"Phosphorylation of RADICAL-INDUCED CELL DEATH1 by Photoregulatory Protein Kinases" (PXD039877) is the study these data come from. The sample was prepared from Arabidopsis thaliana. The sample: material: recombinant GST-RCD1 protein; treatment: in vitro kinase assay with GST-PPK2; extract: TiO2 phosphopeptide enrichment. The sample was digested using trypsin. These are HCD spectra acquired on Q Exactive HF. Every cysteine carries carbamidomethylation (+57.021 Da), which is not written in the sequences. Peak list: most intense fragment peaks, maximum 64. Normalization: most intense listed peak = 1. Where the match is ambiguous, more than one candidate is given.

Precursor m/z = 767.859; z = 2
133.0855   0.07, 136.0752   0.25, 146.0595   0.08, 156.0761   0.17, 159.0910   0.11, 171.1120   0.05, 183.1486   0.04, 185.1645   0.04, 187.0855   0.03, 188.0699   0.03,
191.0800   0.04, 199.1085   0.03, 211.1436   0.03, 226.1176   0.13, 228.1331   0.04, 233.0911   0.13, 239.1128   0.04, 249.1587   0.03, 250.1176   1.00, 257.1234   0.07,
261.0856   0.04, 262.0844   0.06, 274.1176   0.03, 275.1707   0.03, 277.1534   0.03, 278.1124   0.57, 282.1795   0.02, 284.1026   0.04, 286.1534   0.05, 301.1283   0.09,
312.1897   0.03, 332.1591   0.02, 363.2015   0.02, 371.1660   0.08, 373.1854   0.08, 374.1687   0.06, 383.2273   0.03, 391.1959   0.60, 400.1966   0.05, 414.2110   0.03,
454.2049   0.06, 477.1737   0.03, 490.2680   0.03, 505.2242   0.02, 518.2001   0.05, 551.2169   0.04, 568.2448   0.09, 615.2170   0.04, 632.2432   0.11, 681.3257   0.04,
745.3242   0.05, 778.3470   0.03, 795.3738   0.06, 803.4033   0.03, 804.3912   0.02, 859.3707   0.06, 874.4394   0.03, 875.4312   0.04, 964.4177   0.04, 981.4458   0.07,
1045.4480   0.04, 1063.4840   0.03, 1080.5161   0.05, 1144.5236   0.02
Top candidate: NYIVWNINM(ox)NTH, firm
Mods: oxidation on M9; Calculated monoisotopic mass: 1533.7034 Da; Share of listed intensity explained: 78%; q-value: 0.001
Ion assignments: {"imm(Y)": 136.0752, "y1": 156.0761, "imm(W)": 159.0910, "NI internal": 228.1331, "y2-H2O": 239.1128, "YI-CO internal": 249.1587, "a2": 250.1176, "y2": 257.1234, "b2-NH3": 261.0856, "NM(ox) internal": 262.0844, "YI internal": 277.1534, "b2": 278.1124, "VW internal": 286.1534, "WN internal": 301.1283, "a3": 363.2015, "y3": 371.1660, "b3-H2O": 373.1854, "b3-NH3": 374.1687, "b3": 391.1959, "VWN internal": 400.1966, "WNI internal": 414.2110, "y4-CH4SO": 454.2049, "NM(ox)NT internal": 477.1737, "b4": 490.2680, "y4": 518.2001, "y5-CH4SO": 568.2448, "y5-NH3": 615.2170, "y5": 632.2432, "y6-CH4SO": 681.3257, "y6": 745.3242, "y7-CH4SO": 795.3738, "y7": 859.3707, "y8-CH4SO": 981.4458, "y8": 1045.4480, "y9-CH4SO": 1080.5161, "y9": 1144.5236}